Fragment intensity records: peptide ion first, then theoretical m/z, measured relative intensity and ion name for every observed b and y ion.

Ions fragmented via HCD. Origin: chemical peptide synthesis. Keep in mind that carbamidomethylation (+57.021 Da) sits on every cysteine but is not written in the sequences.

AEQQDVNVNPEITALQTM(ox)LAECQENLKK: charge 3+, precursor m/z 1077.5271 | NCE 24
(147.11 m/z, 10) [y1]
(201.09 m/z, 101) [b2]
(275.21 m/z, 30) [y2]
(329.15 m/z, 202) [b3]
(457.20 m/z, 126) [b4]
(502.33 m/z, 31) [y4]
(560.28 m/z, 28) [y9(2+)]
(572.23 m/z, 197) [b5]
(671.30 m/z, 256) [b6]
(690.34 m/z, 24) [y11(2+)]
(740.86 m/z, 40) [y12(2+)]
(759.44 m/z, 16) [y6]
(785.34 m/z, 89) [b7]
(804.89 m/z, 28) [y13(2+)]
(861.43 m/z, 28) [y14(2+)]
(884.41 m/z, 236) [b8]
(896.95 m/z, 47) [y15(2+)]
(919.47 m/z, 55) [y7]
(947.47 m/z, 120) [y16(2+)]
(998.45 m/z, 84) [b9]
(1004.02 m/z, 41) [y17(2+)]
(1048.51 m/z, 79) [y8]
(1068.54 m/z, 64) [y18(2+)]
(1117.06 m/z, 794) [y19(2+)]
(1119.55 m/z, 95) [y9]
(1174.09 m/z, 999) [y20(2+)]
(1223.62 m/z, 394) [y21(2+)]
(1232.63 m/z, 43) [y10]
(1280.64 m/z, 927) [y22(2+)]
(1330.18 m/z, 304) [y23(2+)]
(1379.67 m/z, 48) [y11]
(1387.69 m/z, 370) [y24(2+)]
(1438.68 m/z, 19) [b13]
(1451.72 m/z, 236) [y25(2+)]
(1480.71 m/z, 48) [y12]
(1608.77 m/z, 27) [y13]
(1622.80 m/z, 16) [b15]
(1721.86 m/z, 21) [y14]
(1792.89 m/z, 21) [y15]
(1893.94 m/z, 28) [y16]

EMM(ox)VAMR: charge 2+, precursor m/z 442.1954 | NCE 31
(175.12 m/z, 289) [y1]
(261.09 m/z, 40) [b2]
(306.16 m/z, 272) [y2]
(312.15 m/z, 64) [y5(2+)]
(377.20 m/z, 999) [y3]
(377.67 m/z, 37) [y6(2+)]
(408.13 m/z, 25) [b3]
(476.26 m/z, 717) [y4]
(623.30 m/z, 267) [y5]
(754.34 m/z, 9) [y6]

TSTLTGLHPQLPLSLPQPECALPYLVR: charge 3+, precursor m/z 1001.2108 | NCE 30
(175.12 m/z, 46) [y1]
(189.09 m/z, 8) [b2]
(274.19 m/z, 20) [y2]
(290.13 m/z, 18) [b3]
(387.27 m/z, 21) [y3]
(403.22 m/z, 7) [b4]
(504.27 m/z, 6) [b5]
(550.33 m/z, 16) [y4]
(560.79 m/z, 8) [y9(2+)]
(575.32 m/z, 16) [b11(2+)]
(609.32 m/z, 325) [y10(2+)]
(623.84 m/z, 30) [b12(2+)]
(647.39 m/z, 378) [y5]
(673.35 m/z, 9) [y11(2+)]
(674.37 m/z, 16) [b7]
(680.39 m/z, 7) [b13(2+)]
(721.88 m/z, 225) [y12(2+)]
(723.90 m/z, 34) [b14(2+)]
(760.47 m/z, 90) [y6]
(778.42 m/z, 28) [y13(2+)]
(780.44 m/z, 18) [b15(2+)]
(811.43 m/z, 171) [b8]
(831.51 m/z, 96) [y7]
(991.54 m/z, 193) [y8]
(1036.54 m/z, 62) [b10]
(1120.58 m/z, 60) [y9]
(1149.63 m/z, 246) [b11]
(1217.63 m/z, 999) [y10]
(1345.69 m/z, 50) [y11]
(1359.76 m/z, 48) [b13]
(1442.75 m/z, 411) [y12]
(1446.80 m/z, 67) [b14]
(1559.88 m/z, 159) [b15]
(1642.86 m/z, 7) [y14]
(1784.99 m/z, 24) [b17]

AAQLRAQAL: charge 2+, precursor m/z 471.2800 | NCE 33
(132.10 m/z, 573) [y1]
(143.08 m/z, 497) [b2]
(203.14 m/z, 390) [y2]
(271.14 m/z, 245) [b3]
(306.18 m/z, 46) [b6(2+)]
(370.21 m/z, 85) [b7(2+)]
(400.24 m/z, 26) [y7(2+)]
(540.33 m/z, 273) [b5]
(558.34 m/z, 428) [y5]
(611.36 m/z, 173) [b6]
(671.42 m/z, 930) [y6]
(739.42 m/z, 528) [b7]
(799.48 m/z, 999) [y7]
(810.46 m/z, 328) [b8]
(870.52 m/z, 141) [y8]

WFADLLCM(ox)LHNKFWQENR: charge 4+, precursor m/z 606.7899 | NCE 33
(175.12 m/z, 254) [y1]
(289.16 m/z, 198) [y2]
(405.19 m/z, 44) [b3]
(418.20 m/z, 169) [y3]
(520.22 m/z, 36) [b4]
(546.26 m/z, 356) [y4]
(560.26 m/z, 215) [y12(3+)]
(561.28 m/z, 283) [y8(2+)]
(597.95 m/z, 339) [y13(3+)]
(629.81 m/z, 384) [y9(2+)]
(635.65 m/z, 286) [y14(3+)]
(673.99 m/z, 323) [y15(3+)]
(686.35 m/z, 284) [y10(2+)]
(697.67 m/z, 315) [y16(3+)]
(732.34 m/z, 413) [y5]
(746.69 m/z, 132) [y17(3+)]
(759.87 m/z, 275) [y11(2+)]
(839.88 m/z, 999) [y12(2+)]
(879.41 m/z, 322) [y6]
(896.42 m/z, 648) [y13(2+)]
(952.97 m/z, 176) [y14(2+)]
(1007.51 m/z, 115) [y7]
(1010.48 m/z, 288) [y15(2+)]
(1046.00 m/z, 85) [y16(2+)]
(1121.55 m/z, 113) [y8]
(1258.61 m/z, 60) [y9]

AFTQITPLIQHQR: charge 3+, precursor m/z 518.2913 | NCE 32
(175.12 m/z, 61) [y1]
(219.11 m/z, 255) [b2]
(220.62 m/z, 25) [y3(2+)]
(284.65 m/z, 16) [y4(2+)]
(303.18 m/z, 113) [y2]
(320.16 m/z, 62) [b3]
(341.19 m/z, 71) [y5(2+)]
(397.74 m/z, 60) [y6(2+)]
(440.24 m/z, 288) [y3]
(446.26 m/z, 999) [y7(2+)]
(448.22 m/z, 25) [b4]
(496.79 m/z, 501) [y8(2+)]
(553.33 m/z, 185) [y9(2+)]
(568.30 m/z, 493) [y4]
(617.36 m/z, 34) [y10(2+)]
(667.88 m/z, 68) [y11(2+)]
(681.38 m/z, 337) [y5]
(794.46 m/z, 129) [y6]
(891.52 m/z, 923) [y7]
(992.56 m/z, 329) [y8]
(1105.65 m/z, 160) [y9]

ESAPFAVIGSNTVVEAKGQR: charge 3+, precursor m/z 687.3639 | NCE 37
(175.12 m/z, 148) [y1]
(217.08 m/z, 113) [b2]
(244.65 m/z, 7) [y4(2+)]
(280.17 m/z, 29) [y5(2+)]
(288.12 m/z, 34) [b3]
(303.18 m/z, 45) [y2]
(344.69 m/z, 12) [y6(2+)]
(360.20 m/z, 398) [y3]
(394.22 m/z, 81) [y7(2+)]
(443.76 m/z, 48) [y8(2+)]
(488.29 m/z, 209) [y4]
(494.28 m/z, 49) [y9(2+)]
(532.24 m/z, 12) [b5]
(551.30 m/z, 65) [y10(2+)]
(559.33 m/z, 494) [y5]
(594.82 m/z, 92) [y11(2+)]
(603.28 m/z, 12) [b6]
(623.33 m/z, 316) [y12(2+)]
(679.87 m/z, 276) [y13(2+)]
(688.37 m/z, 619) [y6]
(702.35 m/z, 12) [b7]
(729.41 m/z, 72) [y14(2+)]
(764.93 m/z, 67) [y15(2+)]
(787.44 m/z, 999) [y7]
(838.46 m/z, 31) [y16(2+)]
(886.51 m/z, 372) [y8]
(886.99 m/z, 15) [y17(2+)]
(987.56 m/z, 203) [y9]
(1101.60 m/z, 133) [y10]
(1188.63 m/z, 115) [y11]
(1245.65 m/z, 548) [y12]
(1358.74 m/z, 204) [y13]
(1457.81 m/z, 36) [y14]
(1528.84 m/z, 27) [y15]